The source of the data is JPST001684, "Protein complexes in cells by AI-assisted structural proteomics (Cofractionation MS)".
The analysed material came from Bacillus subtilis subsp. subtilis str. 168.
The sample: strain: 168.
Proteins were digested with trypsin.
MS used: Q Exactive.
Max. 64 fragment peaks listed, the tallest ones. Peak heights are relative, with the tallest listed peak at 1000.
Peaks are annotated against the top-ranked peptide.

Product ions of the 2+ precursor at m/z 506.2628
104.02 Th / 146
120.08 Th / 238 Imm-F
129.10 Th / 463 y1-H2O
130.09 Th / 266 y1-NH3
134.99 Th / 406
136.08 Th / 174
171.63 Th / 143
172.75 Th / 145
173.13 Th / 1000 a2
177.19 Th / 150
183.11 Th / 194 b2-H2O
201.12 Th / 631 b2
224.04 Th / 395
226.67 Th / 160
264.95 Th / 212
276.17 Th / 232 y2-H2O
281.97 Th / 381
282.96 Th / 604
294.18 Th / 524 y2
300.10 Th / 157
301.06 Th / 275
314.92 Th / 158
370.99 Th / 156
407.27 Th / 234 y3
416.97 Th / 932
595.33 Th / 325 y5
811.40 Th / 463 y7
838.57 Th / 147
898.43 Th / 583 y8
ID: LSSEGMIFK [very strong]
Elemental formula: C45H74N10O14S; Monoisotopic mass: 1010.5107 Da; Intensity explained: 52%; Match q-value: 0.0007; Source protein: DNA helicase IV (helD, O32215); Location: 352-360; Species: Bacillus subtilis